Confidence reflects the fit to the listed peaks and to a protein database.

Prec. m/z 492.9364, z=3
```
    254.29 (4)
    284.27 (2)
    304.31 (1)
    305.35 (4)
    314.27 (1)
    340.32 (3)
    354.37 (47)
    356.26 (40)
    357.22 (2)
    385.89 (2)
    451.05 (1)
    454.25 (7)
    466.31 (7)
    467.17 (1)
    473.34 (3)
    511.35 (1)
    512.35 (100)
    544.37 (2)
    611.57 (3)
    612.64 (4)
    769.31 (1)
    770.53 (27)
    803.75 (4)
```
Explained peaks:
ion	m/z
b5^2	354.37
y6^2	385.89
y7^2	454.25
y3	473.34
y4	544.37
y6	770.53
Candidates:
1) [+229.1629]-AVLGHLLAMS[+79.9663]R	very weak, 30%

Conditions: In terms of species, the sample is from Homo sapiens. Experimental condition: strain: HEK293T; material: cells; extract: phosphopeptide enrichment (Fe-NTA); fraction: 5. The digest was prepared with trypsin. Instrument: Orbitrap Fusion Lumos, CID. Fragments were measured at unit resolution, so match them within 0.5 m/z.